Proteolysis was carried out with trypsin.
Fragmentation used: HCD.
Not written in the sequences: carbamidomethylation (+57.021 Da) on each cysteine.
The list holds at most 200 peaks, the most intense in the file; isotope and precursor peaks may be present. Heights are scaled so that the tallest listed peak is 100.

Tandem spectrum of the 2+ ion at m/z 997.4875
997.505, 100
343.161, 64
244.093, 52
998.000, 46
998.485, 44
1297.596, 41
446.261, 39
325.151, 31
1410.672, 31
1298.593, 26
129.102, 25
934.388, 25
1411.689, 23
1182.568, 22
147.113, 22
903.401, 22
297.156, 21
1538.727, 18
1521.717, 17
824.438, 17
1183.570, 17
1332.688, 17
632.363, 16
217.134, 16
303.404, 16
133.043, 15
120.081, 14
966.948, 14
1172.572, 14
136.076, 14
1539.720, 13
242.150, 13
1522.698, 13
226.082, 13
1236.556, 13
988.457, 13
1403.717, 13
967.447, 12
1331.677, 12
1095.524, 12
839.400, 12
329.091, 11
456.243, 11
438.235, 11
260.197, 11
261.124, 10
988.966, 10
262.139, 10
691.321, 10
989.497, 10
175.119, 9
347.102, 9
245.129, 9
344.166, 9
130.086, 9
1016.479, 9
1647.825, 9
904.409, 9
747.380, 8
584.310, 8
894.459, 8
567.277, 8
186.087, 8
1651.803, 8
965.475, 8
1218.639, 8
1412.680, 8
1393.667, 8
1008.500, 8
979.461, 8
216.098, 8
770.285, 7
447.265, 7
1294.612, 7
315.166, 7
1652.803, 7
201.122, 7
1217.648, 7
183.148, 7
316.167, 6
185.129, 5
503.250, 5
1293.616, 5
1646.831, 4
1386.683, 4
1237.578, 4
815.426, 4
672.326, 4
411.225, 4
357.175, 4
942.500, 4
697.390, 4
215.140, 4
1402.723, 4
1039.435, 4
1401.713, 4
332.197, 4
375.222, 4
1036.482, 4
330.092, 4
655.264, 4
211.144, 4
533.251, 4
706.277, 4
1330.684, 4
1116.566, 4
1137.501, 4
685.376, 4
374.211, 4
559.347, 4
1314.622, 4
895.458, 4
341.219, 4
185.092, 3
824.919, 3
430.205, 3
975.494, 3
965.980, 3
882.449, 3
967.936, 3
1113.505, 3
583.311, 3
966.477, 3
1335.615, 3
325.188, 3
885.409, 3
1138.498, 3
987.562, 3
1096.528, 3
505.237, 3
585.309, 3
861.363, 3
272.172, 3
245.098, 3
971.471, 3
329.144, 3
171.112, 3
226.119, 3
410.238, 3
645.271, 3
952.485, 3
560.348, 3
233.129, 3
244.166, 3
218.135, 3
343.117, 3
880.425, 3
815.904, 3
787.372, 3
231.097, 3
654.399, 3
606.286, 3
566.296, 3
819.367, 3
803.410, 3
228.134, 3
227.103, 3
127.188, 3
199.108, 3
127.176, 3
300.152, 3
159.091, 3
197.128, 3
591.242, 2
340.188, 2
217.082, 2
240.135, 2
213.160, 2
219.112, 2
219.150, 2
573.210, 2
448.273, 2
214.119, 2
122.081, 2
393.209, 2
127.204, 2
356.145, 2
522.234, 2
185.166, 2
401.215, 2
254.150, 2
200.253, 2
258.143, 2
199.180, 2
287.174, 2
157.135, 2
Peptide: ENVIQLDSSNFDSVALDK (prob. 99%)
Modified residues: none
Explained intensity: 41%
Bonds covered: 15 of 17
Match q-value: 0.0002
Precursor neutral mass: 1992.960 Da
Fragment annotation: 147.113 is y1, 262.139 is y2, 375.222 is y3, 446.261 is y4, 632.363 is y6, 747.380 is y7, 894.459 is y8, 1008.500 is y9, 1095.524 is y10, 1182.568 is y11, 1297.596 is y12, 1410.672 is y13, 1538.727 is y14, 1651.803 is y15, 244.093 is b2, 343.161 is b3, 456.243 is b4, 584.310 is b5, 697.390 is b6, 129.102 is y1-H2O, 130.086 is y1-NH3, 1393.667 is y13-NH3, 1521.717 is y14-NH3, 226.082 is b2-H2O, 325.151 is b3-H2O, 438.235 is b4-H2O, 566.296 is b5-H2O, 567.277 is b5-NH3, 216.098 is a2, 315.166 is a3, 157.135 is int AL-CO, 171.112 is int VA, 185.129 is int AL, 185.166 is int VI-CO, 213.160 is int VI, 214.119 is int NV, 240.135 is int SVA-H2O, 242.150 is int IQ, 258.143 is int SVA, 341.219 is int VIQ, 357.175 is int QLD, 120.081 is F immonium, 245.098 is b2 isotope, 344.166 is b3 isotope, 447.265 is y4 isotope, 585.309 is b5 isotope, 895.458 is y8 isotope, 1096.528 is y10 isotope, 1183.570 is y11 isotope, 1298.593 is y12 isotope, 1539.720 is y14 isotope, 1652.803 is y15 isotope
Further peaks fit a co-eluting peptide: EGCPFANTENEALLGEIK [z=2] - 260.197 is y2, 347.102 is b3, 559.347 is y5, 1330.684 is y12, 1401.713 is y13